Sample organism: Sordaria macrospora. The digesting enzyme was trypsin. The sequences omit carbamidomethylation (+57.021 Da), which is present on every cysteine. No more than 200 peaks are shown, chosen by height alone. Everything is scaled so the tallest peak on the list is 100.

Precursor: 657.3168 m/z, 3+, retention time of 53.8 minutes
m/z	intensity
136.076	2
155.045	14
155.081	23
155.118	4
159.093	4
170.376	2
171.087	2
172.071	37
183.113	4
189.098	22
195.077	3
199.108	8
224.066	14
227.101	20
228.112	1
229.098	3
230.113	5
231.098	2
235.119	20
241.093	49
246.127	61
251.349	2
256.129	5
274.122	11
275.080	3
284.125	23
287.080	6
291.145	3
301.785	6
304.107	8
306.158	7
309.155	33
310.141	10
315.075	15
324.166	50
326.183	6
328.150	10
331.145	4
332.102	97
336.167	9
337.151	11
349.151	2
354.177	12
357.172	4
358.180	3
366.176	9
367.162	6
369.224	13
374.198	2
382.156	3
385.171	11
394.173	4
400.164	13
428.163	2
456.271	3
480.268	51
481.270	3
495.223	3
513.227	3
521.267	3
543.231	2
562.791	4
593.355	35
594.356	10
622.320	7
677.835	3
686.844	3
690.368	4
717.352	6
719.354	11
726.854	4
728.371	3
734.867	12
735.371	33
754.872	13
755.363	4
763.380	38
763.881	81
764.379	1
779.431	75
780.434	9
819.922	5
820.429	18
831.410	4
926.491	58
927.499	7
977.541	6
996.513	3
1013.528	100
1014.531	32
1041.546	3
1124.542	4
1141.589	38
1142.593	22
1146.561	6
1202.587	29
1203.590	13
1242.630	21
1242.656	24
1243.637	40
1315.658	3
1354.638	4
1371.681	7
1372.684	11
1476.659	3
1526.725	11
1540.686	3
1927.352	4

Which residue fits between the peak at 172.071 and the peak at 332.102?
gap=160.031; residue=cysteine (C) with carbamidomethylation; residue mass=160.031

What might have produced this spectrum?
1) GNCIGPETQSFWLRPHA 0.99

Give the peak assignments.
| m/z | ion |
|---|---|
| 155.045 | b2-17 |
| 155.081 | internal-GP |
| 159.093 | W immonium |
| 172.071 | b2 |
| 199.108 | internal-PE-28 |
| 227.101 | internal-PE |
| 230.113 | internal-TQ |
| 231.098 | internal-ET |
| 235.119 | internal-PH |
| 246.127 | internal-CI-28 |
| 274.122 | internal-CI |
| 275.080 | internal-NC |
| 284.125 | internal-GPE |
| 304.107 | a3 |
| 306.158 | y3-18 |
| 310.141 | internal-PET-18 |
| 315.075 | b3-17 |
| 324.166 | y3 |
| 328.150 | internal-PET |
| 331.145 | internal-CIG |
| 332.102 | b3 |
| 385.171 | internal-GPET |
| 428.163 | b4-17 |
| 456.271 | internal-WLR |
| 480.268 | y4 |
| 481.270 | y4 13C |
| 562.791 | y9-17(2+) |
| 593.355 | y5 |
| 594.356 | y5 13C |
| 677.835 | y11-17(2+) |
| 734.867 | y12(2+) |
| 754.872 | y13-17(2+) |
| 763.380 | y13(2+) |
| 779.431 | y6 |
| 780.434 | y6 13C |
| 819.922 | y14(2+) |
| 926.491 | y7 |
| 927.499 | y7 13C |
| 996.513 | y8-17 |
| 1013.528 | y8 |
| 1014.531 | y8 13C |
| 1141.589 | y9 |
| 1142.593 | y9 13C |
| 1242.630 | y10 |
| 1354.638 | y11-17 |
| 1371.681 | y11 |
| 1372.684 | y11 13C |